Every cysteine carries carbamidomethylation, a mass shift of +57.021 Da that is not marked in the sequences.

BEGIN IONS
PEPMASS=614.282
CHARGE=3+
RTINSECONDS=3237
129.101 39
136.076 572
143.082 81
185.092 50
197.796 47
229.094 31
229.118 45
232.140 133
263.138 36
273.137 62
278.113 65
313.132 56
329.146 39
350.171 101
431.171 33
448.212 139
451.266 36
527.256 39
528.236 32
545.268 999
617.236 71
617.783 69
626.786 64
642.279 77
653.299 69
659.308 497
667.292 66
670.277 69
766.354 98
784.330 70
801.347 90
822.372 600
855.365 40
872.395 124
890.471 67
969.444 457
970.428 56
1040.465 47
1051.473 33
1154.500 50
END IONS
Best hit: AAIDAMNNAFYNPSEGR (99%)
Theoretical neutral mass: 1839.8210 Da; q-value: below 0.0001; Protein match: Glycoside hydrolase family 76 protein (SMACR_00173, A0A8S8ZCU4); Taxon: Sordaria macrospora
Assignments:
m/z 136.076: immonium Y
m/z 143.082: b2
m/z 185.092: int PS
m/z 229.094: int NN
m/z 229.118: int ID
m/z 232.140: y2
m/z 273.137: y5^2+
m/z 278.113: int YN
m/z 431.171: int AMNN
m/z 448.212: y4
m/z 527.256: y5-18
m/z 528.236: y5-17
m/z 545.268: y5
m/z 642.279: y6-17
m/z 659.308: y6
m/z 670.277: b7-17
m/z 784.330: b8-17
m/z 801.347: b8
m/z 822.372: y7
m/z 855.365: b9-17
m/z 872.395: b9
m/z 969.444: y8
m/z 1040.465: y9
m/z 1154.500: y10

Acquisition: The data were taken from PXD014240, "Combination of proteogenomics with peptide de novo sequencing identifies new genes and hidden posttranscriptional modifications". The sample was taken from Sordaria macrospora. Digest: trypsin.